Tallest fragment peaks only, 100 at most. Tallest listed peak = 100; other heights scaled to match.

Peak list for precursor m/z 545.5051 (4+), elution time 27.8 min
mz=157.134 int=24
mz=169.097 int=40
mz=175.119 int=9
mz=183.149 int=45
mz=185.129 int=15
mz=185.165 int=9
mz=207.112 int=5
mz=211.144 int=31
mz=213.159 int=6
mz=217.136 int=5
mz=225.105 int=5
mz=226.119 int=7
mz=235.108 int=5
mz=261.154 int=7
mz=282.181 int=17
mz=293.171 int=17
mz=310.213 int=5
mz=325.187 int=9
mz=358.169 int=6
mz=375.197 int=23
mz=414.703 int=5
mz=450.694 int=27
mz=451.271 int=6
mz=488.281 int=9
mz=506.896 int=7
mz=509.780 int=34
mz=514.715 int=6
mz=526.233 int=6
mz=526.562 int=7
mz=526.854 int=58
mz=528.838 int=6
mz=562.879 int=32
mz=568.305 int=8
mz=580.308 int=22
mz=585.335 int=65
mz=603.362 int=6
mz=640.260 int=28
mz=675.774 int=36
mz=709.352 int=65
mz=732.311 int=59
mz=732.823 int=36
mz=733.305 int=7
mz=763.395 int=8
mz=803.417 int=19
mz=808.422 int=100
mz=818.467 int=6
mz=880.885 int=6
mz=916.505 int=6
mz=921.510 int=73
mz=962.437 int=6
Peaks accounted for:
| m/z | ion |
|---|---|
| 261.15 | y(2) |
| 375.20 | y(3) |
| 488.28 | y(4) |
| 585.34 | y(5) |
| 293.17 | y(5)^2 |
| 880.89 | y(14)^2 |
| 962.44 | y(15)^2 |
| 185.13 | b(2) |
| 732.31 | b(12)^2 |
| 358.17 | y(3)-NH3 |
| 568.31 | y(5)-NH3 |
| 157.13 | a(2) |
| 325.19 | PIN internal |
Interpretation: IAAYLQSDQFC(cam)KMPINNK and a calcium ion in place of two protons (+37.947 Da), position not fixed by the fragments (prob. 40%); else something unlisted (prob. 60%)

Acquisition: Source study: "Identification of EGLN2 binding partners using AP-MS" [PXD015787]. The specimen is from Homo sapiens. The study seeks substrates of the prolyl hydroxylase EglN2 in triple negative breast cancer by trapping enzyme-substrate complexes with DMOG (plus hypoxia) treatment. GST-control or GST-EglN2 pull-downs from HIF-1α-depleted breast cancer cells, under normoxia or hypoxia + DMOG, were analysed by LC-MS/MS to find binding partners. Sample details: material: cell lysate GST pull-down; extract: GST affinity purification, tryptic peptides. The peptides result from digestion with trypsin. MS/MS on Q Exactive, fragmentation by HCD.